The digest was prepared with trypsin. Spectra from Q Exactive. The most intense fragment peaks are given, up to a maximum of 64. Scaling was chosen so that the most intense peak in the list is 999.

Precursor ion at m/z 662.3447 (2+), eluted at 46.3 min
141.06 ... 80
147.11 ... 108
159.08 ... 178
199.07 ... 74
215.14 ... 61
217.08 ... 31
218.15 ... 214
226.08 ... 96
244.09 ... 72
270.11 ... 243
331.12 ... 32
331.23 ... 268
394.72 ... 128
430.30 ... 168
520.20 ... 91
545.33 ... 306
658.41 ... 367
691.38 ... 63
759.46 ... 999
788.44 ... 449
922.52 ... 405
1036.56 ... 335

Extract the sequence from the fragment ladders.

At charge 2+, a precursor m/z of 662.3447 gives a neutral mass of 1322.675 Da.

The y ladder begins at 19.018 (water plus a proton) and is read from the C-terminus:
y1 147.11: +128.09 = K
y2 218.15: +71.04 = A
y3 331.23: +113.08 = L/I
y4 430.30: +99.07 = V
y5 545.33: +115.03 = D
y6 658.41: +113.08 = L/I
y7 759.46: +101.05 = T
y8 922.52: +163.06 = Y
y9 1036.56: +114.04 = N
From the final y ion to the whole peptide (MH+): 287.12 = a gap consistent with M + R, or T + W

What the steps support is [287.12 Da]NYTLDVLAK; they leave the rest open. I and L are not distinguished.

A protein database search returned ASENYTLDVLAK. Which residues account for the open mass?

The gap of 287.12 is ASE, calculated 287.112.
Peptide mass: 1322.672 Da (calculated).

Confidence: 0.99
Fragment annotation: b2-H2O = 141.06, y1 = 147.11, b2 = 159.08, int SE-H2O = 199.07, int TL = 215.14, int SE = 217.08, y2 = 218.15, int EN-H2O = 226.08, int EN = 244.09, b3-H2O = 270.11, int SEN = 331.12, y3 = 331.23, y4 = 430.30, y5 = 545.33, y6 = 658.41, y7 = 759.46, y8 = 922.52, y9 = 1036.56